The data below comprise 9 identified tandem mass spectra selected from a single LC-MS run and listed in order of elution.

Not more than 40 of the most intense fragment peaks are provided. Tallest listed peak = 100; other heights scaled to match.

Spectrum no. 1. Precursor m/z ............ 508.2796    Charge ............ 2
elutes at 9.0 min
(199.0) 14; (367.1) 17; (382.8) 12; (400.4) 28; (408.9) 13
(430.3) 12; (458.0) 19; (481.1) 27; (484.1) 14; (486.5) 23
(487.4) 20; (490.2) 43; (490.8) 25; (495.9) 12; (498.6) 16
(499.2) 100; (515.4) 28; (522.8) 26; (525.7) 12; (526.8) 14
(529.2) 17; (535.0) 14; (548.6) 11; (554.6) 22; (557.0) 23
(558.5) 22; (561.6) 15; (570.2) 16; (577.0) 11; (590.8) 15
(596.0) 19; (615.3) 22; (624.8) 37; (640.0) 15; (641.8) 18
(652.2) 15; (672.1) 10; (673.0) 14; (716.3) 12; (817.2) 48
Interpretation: VVTTGAGSPAR, 0.99
Modified residues: none | Chemical formula: C42H74N14O15 | Monoisotopic mass: 1014.5458 Da | Precursor error: -1.1 ppm | From protein: Probable nitronate monooxygenase (C8U37_10977, A0A2T5IKH5) | Order taken from the database: G5-A6, S8-R11
What each peak is:
(199.0) 14 [b2]; (367.1) 17 [none]; (382.8) 12 [none]; (400.4) 28 [none]; (408.9) 13 [none]
(430.3) 12 [y4]; (458.0) 19 [none]; (481.1) 27 [none]; (484.1) 14 [none]; (486.5) 23 [none]
(487.4) 20 [none]; (490.2) 43 [none]; (490.8) 25 [none]; (495.9) 12 [none]; (498.6) 16 [none]
(499.2) 100 [precursor-H2O(2+)]; (515.4) 28 [none]; (522.8) 26 [none]; (525.7) 12 [none]; (526.8) 14 [none]
(529.2) 17 [b6]; (535.0) 14 [none]; (548.6) 11 [none]; (554.6) 22 [none]; (557.0) 23 [none]
(558.5) 22 [none]; (561.6) 15 [none]; (570.2) 16 [none]; (577.0) 11 [none]; (590.8) 15 [none]
(596.0) 19 [none]; (615.3) 22 [y7]; (624.8) 37 [none]; (640.0) 15 [none]; (641.8) 18 [none]
(652.2) 15 [none]; (672.1) 10 [none]; (673.0) 14 [none]; (716.3) 12 [y8]; (817.2) 48 [y9]

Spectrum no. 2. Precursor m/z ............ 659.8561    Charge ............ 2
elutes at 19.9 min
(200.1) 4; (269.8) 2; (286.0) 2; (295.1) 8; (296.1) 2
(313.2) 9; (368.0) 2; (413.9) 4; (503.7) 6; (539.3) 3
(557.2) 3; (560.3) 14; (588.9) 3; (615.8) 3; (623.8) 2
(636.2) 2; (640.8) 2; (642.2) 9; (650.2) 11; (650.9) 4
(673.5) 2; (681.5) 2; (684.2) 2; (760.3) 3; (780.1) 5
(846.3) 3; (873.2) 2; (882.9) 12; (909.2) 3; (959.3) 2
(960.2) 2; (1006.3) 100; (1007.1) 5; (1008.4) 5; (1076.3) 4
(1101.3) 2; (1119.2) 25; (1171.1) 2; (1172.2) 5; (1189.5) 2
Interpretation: AKLPEGFQTAEK, 0.90
Modified residues: none | Chemical formula: C59H95N15O19 | Monoisotopic mass: 1317.6929 Da | Precursor error: +3.6 ppm | From protein: Acetyl-coenzyme A carboxylase carboxyl transferase subunit beta (accD, A0A2T5IKG7) | Order taken from the database: A1-K2, G6-E11
What each peak is:
(200.1) 4 [b2]; (269.8) 2 [none]; (286.0) 2 [none]; (295.1) 8 [b3-H2O]; (296.1) 2 [none]
(313.2) 9 [b3]; (368.0) 2 [none]; (413.9) 4 [none]; (503.7) 6 [y9(2+)]; (539.3) 3 [b5]
(557.2) 3 [none]; (560.3) 14 [y10(2+)]; (588.9) 3 [none]; (615.8) 3 [none]; (623.8) 2 [none]
(636.2) 2 [none]; (640.8) 2 [none]; (642.2) 9 [none]; (650.2) 11 [none]; (650.9) 4 [none]
(673.5) 2 [none]; (681.5) 2 [none]; (684.2) 2 [none]; (760.3) 3 [none]; (780.1) 5 [y7]
(846.3) 3 [none]; (873.2) 2 [none]; (882.9) 12 [none]; (909.2) 3 [y8]; (959.3) 2 [none]
(960.2) 2 [none]; (1006.3) 100 [y9]; (1007.1) 5 [y9 13C]; (1008.4) 5 [none]; (1076.3) 4 [none]
(1101.3) 2 [none]; (1119.2) 25 [y10]; (1171.1) 2 [none]; (1172.2) 5 [b11]; (1189.5) 2 [none]

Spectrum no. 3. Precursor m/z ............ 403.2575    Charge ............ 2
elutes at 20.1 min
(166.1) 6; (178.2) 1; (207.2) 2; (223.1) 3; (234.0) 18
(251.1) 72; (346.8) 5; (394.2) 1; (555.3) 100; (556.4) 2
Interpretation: IHPLGLR, 0.90
Modified residues: none | Chemical formula: C37H64N12O8 | Monoisotopic mass: 804.4970 Da | Precursor error: +4.3 ppm | From protein: Small ribosomal subunit protein uS3 (rpsC, A0A2T5IP89) | Order taken from the database: P3-R7
What each peak is:
(166.1) 6 [none]; (178.2) 1 [none]; (207.2) 2 [none]; (223.1) 3 [a2]; (234.0) 18 [b2-NH3]
(251.1) 72 [b2]; (346.8) 5 [y6(2+)]; (394.2) 1 [none]; (555.3) 100 [y5]; (556.4) 2 [y5 13C]

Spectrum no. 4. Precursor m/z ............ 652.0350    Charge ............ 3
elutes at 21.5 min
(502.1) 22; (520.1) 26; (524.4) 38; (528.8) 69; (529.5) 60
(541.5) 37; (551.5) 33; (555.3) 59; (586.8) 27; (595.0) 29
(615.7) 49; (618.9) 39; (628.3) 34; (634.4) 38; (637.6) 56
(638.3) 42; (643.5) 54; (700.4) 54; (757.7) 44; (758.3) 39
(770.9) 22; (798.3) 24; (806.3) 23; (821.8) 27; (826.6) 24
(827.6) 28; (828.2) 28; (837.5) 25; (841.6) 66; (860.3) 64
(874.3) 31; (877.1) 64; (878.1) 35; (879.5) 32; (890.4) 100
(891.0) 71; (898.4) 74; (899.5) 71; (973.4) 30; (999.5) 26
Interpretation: ALVRDITETTGQQPIRR, 0.90
Modified residues: none | Chemical formula: C82H144N28O27 | Monoisotopic mass: 1953.0756 Da | Precursor error: +3.9 ppm | From protein: Putative pyruvate, phosphate dikinase regulatory protein (C8U37_10937, A0A2T5IKC6) | Order taken from the database: A1-R4, I6-E8, T10-Q12, P14-R16
What each peak is:
(502.1) 22 [none]; (520.1) 26 [none]; (524.4) 38 [none]; (528.8) 69 [y9(2+)]; (529.5) 60 [none]
(541.5) 37 [y4]; (551.5) 33 [none]; (555.3) 59 [b5]; (586.8) 27 [none]; (595.0) 29 [none]
(615.7) 49 [none]; (618.9) 39 [none]; (628.3) 34 [none]; (634.4) 38 [none]; (637.6) 56 [none]
(638.3) 42 [none]; (643.5) 54 [b12(2+)]; (700.4) 54 [y12(2+)]; (757.7) 44 [none]; (758.3) 39 [y13(2+)]
(770.9) 22 [none]; (798.3) 24 [none]; (806.3) 23 [none]; (821.8) 27 [none]; (826.6) 24 [none]
(827.6) 28 [none]; (828.2) 28 [none]; (837.5) 25 [y7-NH3]; (841.6) 66 [none]; (860.3) 64 [none]
(874.3) 31 [none]; (877.1) 64 [none]; (878.1) 35 [none]; (879.5) 32 [none]; (890.4) 100 [b16(2+)]
(891.0) 71 [none]; (898.4) 74 [b8]; (899.5) 71 [none]; (973.4) 30 [none]; (999.5) 26 [b9]

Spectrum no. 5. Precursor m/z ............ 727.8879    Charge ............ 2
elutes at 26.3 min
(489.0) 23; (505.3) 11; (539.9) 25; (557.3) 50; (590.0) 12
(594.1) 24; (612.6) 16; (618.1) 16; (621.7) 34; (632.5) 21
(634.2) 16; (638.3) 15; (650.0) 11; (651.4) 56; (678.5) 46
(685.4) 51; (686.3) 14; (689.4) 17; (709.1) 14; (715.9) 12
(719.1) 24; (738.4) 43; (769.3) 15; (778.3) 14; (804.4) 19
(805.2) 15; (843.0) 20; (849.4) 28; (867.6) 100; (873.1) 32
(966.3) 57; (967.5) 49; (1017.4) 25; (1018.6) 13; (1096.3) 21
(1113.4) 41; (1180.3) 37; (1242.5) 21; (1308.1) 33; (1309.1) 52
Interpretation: VLEFVESGRYQK, 0.99
Modified residues: none | Chemical formula: C66H103N17O20 | Monoisotopic mass: 1453.7565 Da | Precursor error: +3.2 ppm | From protein: Zinc transport system ATP-binding protein (C8U37_10355, A0A2T5IPB9) | Order taken from the database: Q11-K12
What each peak is:
(489.0) 23 [b4]; (505.3) 11 [none]; (539.9) 25 [none]; (557.3) 50 [y9(2+)]; (590.0) 12 [none]
(594.1) 24 [y4]; (612.6) 16 [none]; (618.1) 16 [none]; (621.7) 34 [y10(2+)]; (632.5) 21 [none]
(634.2) 16 [y5-NH3]; (638.3) 15 [none]; (650.0) 11 [none]; (651.4) 56 [y5]; (678.5) 46 [y11(2+)]
(685.4) 51 [none]; (686.3) 14 [none]; (689.4) 17 [none]; (709.1) 14 [none]; (715.9) 12 [none]
(719.1) 24 [precursor-H2O(2+)]; (738.4) 43 [y6]; (769.3) 15 [none]; (778.3) 14 [none]; (804.4) 19 [b7]
(805.2) 15 [none]; (843.0) 20 [none]; (849.4) 28 [y7-H2O]; (867.6) 100 [y7]; (873.1) 32 [none]
(966.3) 57 [y8]; (967.5) 49 [none]; (1017.4) 25 [b9]; (1018.6) 13 [b9 13C]; (1096.3) 21 [none]
(1113.4) 41 [y9]; (1180.3) 37 [b10]; (1242.5) 21 [y10]; (1308.1) 33 [none]; (1309.1) 52 [none]

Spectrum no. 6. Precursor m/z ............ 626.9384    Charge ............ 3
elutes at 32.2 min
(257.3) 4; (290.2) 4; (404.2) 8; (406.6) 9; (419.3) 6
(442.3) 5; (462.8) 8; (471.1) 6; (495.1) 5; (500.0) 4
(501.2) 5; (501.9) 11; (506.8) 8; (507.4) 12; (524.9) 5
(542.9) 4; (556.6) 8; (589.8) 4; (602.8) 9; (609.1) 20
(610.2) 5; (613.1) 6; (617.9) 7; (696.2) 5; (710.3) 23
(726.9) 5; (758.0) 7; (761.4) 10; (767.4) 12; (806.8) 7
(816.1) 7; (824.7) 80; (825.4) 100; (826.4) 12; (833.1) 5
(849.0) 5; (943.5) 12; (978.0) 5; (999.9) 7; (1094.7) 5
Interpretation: TEDDC(+57.02)FVAEALHSDGGR, 0.99
Modified residues: carbamidomethylation on C5 | Chemical formula: C76H115N23O31S | Monoisotopic mass: 1877.7850 Da | Precursor error: +4.4 ppm | From protein: Beta-ketoacyl-[acyl-carrier-protein] synthase III (fabH, A0A2T5IKG6) | Order taken from the database: T1-D3, C5-F6, A8-E9, A10-S13, D14-R17
What each peak is:
(257.3) 4 [none]; (290.2) 4 [none]; (404.2) 8 [y4]; (406.6) 9 [y8(2+)]; (419.3) 6 [none]
(442.3) 5 [none]; (462.8) 8 [none]; (471.1) 6 [none]; (495.1) 5 [none]; (500.0) 4 [none]
(501.2) 5 [none]; (501.9) 11 [none]; (506.8) 8 [y10(2+)]; (507.4) 12 [none]; (524.9) 5 [none]
(542.9) 4 [none]; (556.6) 8 [y11(2+)]; (589.8) 4 [none]; (602.8) 9 [none]; (609.1) 20 [none]
(610.2) 5 [none]; (613.1) 6 [none]; (617.9) 7 [none]; (696.2) 5 [none]; (710.3) 23 [y13(2+)]
(726.9) 5 [none]; (758.0) 7 [none]; (761.4) 10 [none]; (767.4) 12 [y14(2+)]; (806.8) 7 [none]
(816.1) 7 [none]; (824.7) 80 [y15(2+) or b15(2+)]; (825.4) 100 [none]; (826.4) 12 [none]; (833.1) 5 [none]
(849.0) 5 [none]; (943.5) 12 [none]; (978.0) 5 [none]; (999.9) 7 [none]; (1094.7) 5 [none]

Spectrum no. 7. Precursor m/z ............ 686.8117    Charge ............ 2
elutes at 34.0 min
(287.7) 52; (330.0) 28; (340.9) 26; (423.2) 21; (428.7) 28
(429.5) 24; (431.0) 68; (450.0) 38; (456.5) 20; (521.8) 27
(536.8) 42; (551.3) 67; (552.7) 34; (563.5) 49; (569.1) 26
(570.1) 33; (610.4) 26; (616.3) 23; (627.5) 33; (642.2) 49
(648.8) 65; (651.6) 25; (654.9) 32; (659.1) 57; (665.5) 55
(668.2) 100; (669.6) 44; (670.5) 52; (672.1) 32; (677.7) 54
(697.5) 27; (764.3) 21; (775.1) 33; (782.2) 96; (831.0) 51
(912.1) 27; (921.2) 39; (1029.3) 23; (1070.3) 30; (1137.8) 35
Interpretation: SQDFLMEVM(+15.99)EK, 0.85
Modified residues: oxidation on M9 | Chemical formula: C58H93N13O21S2 | Monoisotopic mass: 1371.6050 Da | Precursor error: +2.8 ppm | From protein: Cof subfamily protein (Haloacid dehalogenase superfamily)/HAD superfamily hydrolase (TIGR01484 family) (C8U37_102174, A0A2T5IQH3) | Order taken from the database: S1-D3, F4-L5, M6-V8, M9-K11
What each peak is:
(287.7) 52 [none]; (330.0) 28 [none]; (340.9) 26 [none]; (423.2) 21 [y3]; (428.7) 28 [none]
(429.5) 24 [none]; (431.0) 68 [none]; (450.0) 38 [none]; (456.5) 20 [none]; (521.8) 27 [y8(2+)]
(536.8) 42 [none]; (551.3) 67 [none]; (552.7) 34 [none]; (563.5) 49 [none]; (569.1) 26 [none]
(570.1) 33 [none]; (610.4) 26 [none]; (616.3) 23 [none]; (627.5) 33 [none]; (642.2) 49 [none]
(648.8) 65 [none]; (651.6) 25 [none]; (654.9) 32 [none]; (659.1) 57 [none]; (665.5) 55 [none]
(668.2) 100 [none]; (669.6) 44 [none]; (670.5) 52 [none]; (672.1) 32 [none]; (677.7) 54 [precursor-H2O(2+)]
(697.5) 27 [none]; (764.3) 21 [y6-H2O]; (775.1) 33 [none]; (782.2) 96 [y6]; (831.0) 51 [none]
(912.1) 27 [none]; (921.2) 39 [none]; (1029.3) 23 [none]; (1070.3) 30 [none]; (1137.8) 35 [none]

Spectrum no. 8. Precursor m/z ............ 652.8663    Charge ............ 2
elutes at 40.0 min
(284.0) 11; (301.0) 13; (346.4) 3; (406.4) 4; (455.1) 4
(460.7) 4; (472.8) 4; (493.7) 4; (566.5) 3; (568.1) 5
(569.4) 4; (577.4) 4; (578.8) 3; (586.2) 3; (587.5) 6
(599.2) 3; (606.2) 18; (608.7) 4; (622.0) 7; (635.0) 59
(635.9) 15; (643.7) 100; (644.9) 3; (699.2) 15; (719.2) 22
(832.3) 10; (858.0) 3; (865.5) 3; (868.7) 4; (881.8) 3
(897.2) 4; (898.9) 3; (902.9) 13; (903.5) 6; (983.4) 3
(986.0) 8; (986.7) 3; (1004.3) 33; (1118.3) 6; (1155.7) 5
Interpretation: WNTAILSLTTGK, 0.99
Modified residues: none | Chemical formula: C59H97N15O18 | Monoisotopic mass: 1303.7136 Da | Precursor error: +3.4 ppm | From protein: Amino acid ABC transporter substrate-binding protein (PAAT family) (C8U37_11459, A0A2T5IHJ0) | Order taken from the database: W1-N2, S7-K12
What each peak is:
(284.0) 11 [b2-NH3]; (301.0) 13 [b2]; (346.4) 3 [none]; (406.4) 4 [none]; (455.1) 4 [b4-H2O]
(460.7) 4 [none]; (472.8) 4 [b4]; (493.7) 4 [none]; (566.5) 3 [none]; (568.1) 5 [b5-H2O]
(569.4) 4 [none]; (577.4) 4 [none]; (578.8) 3 [none]; (586.2) 3 [b5]; (587.5) 6 [none]
(599.2) 3 [none]; (606.2) 18 [y6]; (608.7) 4 [none]; (622.0) 7 [none]; (635.0) 59 [none]
(635.9) 15 [none]; (643.7) 100 [precursor-H2O(2+)]; (644.9) 3 [none]; (699.2) 15 [b6]; (719.2) 22 [y7]
(832.3) 10 [y8]; (858.0) 3 [none]; (865.5) 3 [none]; (868.7) 4 [none]; (881.8) 3 [none]
(897.2) 4 [none]; (898.9) 3 [none]; (902.9) 13 [none]; (903.5) 6 [y9]; (983.4) 3 [b9-NH3]
(986.0) 8 [none]; (986.7) 3 [none]; (1004.3) 33 [y10]; (1118.3) 6 [none]; (1155.7) 5 [none]

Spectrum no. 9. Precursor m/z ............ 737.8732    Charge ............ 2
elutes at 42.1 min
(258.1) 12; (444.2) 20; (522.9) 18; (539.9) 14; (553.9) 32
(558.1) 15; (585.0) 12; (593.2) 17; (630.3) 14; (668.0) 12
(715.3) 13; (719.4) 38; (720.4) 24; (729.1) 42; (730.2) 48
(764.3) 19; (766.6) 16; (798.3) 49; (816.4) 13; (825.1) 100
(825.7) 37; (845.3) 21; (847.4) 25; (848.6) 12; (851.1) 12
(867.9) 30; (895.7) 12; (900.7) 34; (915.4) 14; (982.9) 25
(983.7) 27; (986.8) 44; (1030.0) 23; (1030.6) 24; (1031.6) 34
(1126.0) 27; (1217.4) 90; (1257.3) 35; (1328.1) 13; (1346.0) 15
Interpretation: AWADWDATNLIAK, 0.99
Modified residues: none | Chemical formula: C68H99N17O20 | Monoisotopic mass: 1473.7252 Da | Precursor error: +4.5 ppm | From protein: S-formylglutathione hydrolase (C8U37_10427, A0A2T5INM6) | Order taken from the database: A1-W2, A3-D4, A7-T8, A12-K13
What each peak is:
(258.1) 12 [b2]; (444.2) 20 [y4]; (522.9) 18 [none]; (539.9) 14 [none]; (553.9) 32 [none]
(558.1) 15 [y5]; (585.0) 12 [none]; (593.2) 17 [none]; (630.3) 14 [b5]; (668.0) 12 [none]
(715.3) 13 [none]; (719.4) 38 [none]; (720.4) 24 [none]; (729.1) 42 [precursor-H2O(2+)]; (730.2) 48 [y7]
(764.3) 19 [none]; (766.6) 16 [none]; (798.3) 49 [b7-H2O]; (816.4) 13 [none]; (825.1) 100 [none]
(825.7) 37 [none]; (845.3) 21 [y8]; (847.4) 25 [none]; (848.6) 12 [none]; (851.1) 12 [none]
(867.9) 30 [none]; (895.7) 12 [none]; (900.7) 34 [none]; (915.4) 14 [none]; (982.9) 25 [none]
(983.7) 27 [none]; (986.8) 44 [none]; (1030.0) 23 [none]; (1030.6) 24 [none]; (1031.6) 34 [y9]
(1126.0) 27 [none]; (1217.4) 90 [y11]; (1257.3) 35 [b11]; (1328.1) 13 [none]; (1346.0) 15 [none]

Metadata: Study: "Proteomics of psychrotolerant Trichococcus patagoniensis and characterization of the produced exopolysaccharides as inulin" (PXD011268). The sample derives from Trichococcus patagoniensis. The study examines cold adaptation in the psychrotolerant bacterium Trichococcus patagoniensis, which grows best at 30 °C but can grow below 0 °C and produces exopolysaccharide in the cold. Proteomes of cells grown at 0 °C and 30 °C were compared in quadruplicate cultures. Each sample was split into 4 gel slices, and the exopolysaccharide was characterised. Conditions of this sample: strain: DSM 18806T; material: cells; treatment: growth at 30 °C; extract: French press lysate, in-gel tryptic digest; fraction: gel slice c. Enzyme used for proteolysis: trypsin. Spectra were recorded on LTQ Orbitrap using CID fragmentation. The fragment scans are low resolution (about ±0.5 m/z).